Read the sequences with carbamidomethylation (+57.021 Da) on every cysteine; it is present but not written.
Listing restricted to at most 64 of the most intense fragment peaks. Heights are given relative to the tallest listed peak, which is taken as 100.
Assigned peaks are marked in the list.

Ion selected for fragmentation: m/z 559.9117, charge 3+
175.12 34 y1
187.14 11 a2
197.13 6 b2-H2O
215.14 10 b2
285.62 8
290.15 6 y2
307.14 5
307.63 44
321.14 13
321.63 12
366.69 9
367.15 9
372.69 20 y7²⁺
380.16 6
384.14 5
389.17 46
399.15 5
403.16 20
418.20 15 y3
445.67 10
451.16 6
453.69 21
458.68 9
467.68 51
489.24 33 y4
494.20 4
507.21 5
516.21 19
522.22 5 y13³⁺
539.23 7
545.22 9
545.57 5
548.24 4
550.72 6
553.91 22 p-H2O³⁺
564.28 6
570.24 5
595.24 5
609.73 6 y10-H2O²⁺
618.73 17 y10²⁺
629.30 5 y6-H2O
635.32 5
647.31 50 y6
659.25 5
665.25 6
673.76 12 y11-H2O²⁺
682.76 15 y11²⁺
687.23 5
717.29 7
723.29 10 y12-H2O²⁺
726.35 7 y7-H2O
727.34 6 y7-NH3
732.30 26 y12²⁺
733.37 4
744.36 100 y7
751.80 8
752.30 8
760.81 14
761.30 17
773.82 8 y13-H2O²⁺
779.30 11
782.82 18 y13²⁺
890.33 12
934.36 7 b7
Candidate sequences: {"LTVQFYEPSAAQDR with an iron(III) ion in place of three protons (+52.911 Da) (unlocalised)": "90%"}
Measured neutral mass: 1676.713 Da

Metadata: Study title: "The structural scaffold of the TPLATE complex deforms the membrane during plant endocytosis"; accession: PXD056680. organism=Arabidopsis thaliana. Enzyme: trypsin.